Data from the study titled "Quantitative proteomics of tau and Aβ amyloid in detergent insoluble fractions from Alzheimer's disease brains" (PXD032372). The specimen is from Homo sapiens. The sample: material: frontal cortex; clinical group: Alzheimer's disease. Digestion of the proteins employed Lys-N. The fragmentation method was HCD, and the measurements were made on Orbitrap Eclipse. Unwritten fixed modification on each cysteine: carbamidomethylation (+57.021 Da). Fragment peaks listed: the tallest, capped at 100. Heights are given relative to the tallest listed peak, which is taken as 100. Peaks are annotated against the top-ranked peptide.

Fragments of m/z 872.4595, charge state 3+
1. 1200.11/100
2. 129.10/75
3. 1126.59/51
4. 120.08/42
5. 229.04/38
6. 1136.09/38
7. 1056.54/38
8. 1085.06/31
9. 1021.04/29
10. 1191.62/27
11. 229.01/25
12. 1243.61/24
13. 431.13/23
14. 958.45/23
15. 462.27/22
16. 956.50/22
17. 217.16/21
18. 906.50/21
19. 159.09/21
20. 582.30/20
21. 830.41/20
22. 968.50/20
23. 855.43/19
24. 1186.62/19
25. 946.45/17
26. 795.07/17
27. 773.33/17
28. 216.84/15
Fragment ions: 217.16 y2, 830.41 b7, 958.45 b8, 1243.61 b11, 956.50 b17++, 1021.04 b18++, 1056.54 b19++, 1085.06 b20++, 1200.11 b22++, 1126.59 b21-H2O++, 1191.62 b22-NH3++, 120.08 imm F
First choice: KVDFPQDQLTALTGRIQEAGTEVV (prob. 0.90)
Modifications: none
Elemental formula: C114H187N31O39
Theoretical neutral mass: 2614.3602 Da
Precursor mass error: -1.4 ppm
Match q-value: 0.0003